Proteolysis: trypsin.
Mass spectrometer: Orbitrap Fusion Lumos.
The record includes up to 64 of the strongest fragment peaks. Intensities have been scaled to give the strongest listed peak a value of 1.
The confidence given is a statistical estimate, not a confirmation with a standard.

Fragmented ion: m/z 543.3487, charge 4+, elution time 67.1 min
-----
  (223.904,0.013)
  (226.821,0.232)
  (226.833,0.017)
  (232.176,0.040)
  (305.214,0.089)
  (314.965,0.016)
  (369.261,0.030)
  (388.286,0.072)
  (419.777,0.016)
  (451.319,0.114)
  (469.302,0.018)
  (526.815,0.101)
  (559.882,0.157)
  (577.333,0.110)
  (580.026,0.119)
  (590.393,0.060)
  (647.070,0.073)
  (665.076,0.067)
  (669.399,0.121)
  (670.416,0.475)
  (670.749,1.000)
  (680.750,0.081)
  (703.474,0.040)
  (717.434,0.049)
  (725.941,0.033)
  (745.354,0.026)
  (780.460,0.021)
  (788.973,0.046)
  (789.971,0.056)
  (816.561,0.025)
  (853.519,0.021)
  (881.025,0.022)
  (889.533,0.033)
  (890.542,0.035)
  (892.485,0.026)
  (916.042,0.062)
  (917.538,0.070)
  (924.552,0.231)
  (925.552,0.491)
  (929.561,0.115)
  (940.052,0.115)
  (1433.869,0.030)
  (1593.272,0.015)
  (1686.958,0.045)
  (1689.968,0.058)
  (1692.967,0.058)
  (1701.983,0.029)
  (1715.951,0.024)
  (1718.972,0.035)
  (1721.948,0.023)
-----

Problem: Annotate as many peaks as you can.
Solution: y7++ (559.882), b7++ (669.399), y1 (451.319), b5++ (577.333), b4++ (526.815), tag ion (305.214), y2-NH3 (590.393), y10++ (717.434), y3-NH3 (703.474), b8++ (725.941), y10 (1433.869), b1++ (369.261), y4-NH3 (816.561), b3++ (469.302)

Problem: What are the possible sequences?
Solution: [+304.2071]-K[+304.2071]AEDTLALLRK[+304.2071], almost certain, 99%

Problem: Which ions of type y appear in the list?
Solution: y1, y7 and y10.

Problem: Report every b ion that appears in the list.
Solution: b1, b3, b4, b5, b7 and b8.